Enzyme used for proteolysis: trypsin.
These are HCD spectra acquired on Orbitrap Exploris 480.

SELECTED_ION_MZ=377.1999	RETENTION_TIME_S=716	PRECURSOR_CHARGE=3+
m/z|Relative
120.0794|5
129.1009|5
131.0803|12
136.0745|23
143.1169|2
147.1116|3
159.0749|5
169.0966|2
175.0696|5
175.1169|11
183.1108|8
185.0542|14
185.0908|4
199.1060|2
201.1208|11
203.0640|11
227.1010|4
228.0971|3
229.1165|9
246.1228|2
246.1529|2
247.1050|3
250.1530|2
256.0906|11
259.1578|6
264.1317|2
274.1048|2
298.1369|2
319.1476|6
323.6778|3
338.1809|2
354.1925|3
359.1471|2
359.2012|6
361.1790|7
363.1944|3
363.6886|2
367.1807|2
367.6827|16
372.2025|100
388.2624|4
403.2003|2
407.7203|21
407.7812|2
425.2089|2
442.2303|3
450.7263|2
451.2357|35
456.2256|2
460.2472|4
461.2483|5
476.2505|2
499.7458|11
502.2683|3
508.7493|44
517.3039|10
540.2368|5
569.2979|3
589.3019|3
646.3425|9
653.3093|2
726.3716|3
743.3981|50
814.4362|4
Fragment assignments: 175.12 y(1) +R | 246.15 y(2) +A | 388.26 y(3) +K[Methyl] | 517.30 y(4) +E | 259.16 y(4)++ | 646.34 y(5) +E | 323.68 y(5)++ | 743.40 y(6) +P | 372.20 y(6)++ | 814.44 y(7) +A | 407.72 y(7)++ | 451.24 y(8)++ +S | 508.75 y(9)++ +D | 229.12 b(2) +ID | 250.15 y(4)-H2O++ | 726.37 y(6)-NH3 | 363.19 y(6)-H2O++ | 363.69 y(6)-NH3++ | 442.23 y(8)-H2O++ | 499.75 y(9)-H2O++ | 298.14 b(3)-H2O | 201.12 a(2) | 131.08 int. SA-CO | 159.07 int. SA | 169.10 int. AP | 175.07 int. DS-CO | 185.05 int. DS-H2O | 199.11 int. PE-CO | 203.06 int. DS | 227.10 int. PE
First choice: IDSAPEEK[Methyl]AR
ID confidence: very likely
Calculated monoisotopic mass: 1128.5775 Da
Mass error: +0.3 ppm
Bonds covered: 9 of 9
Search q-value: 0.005
Residues the ladder does not order: none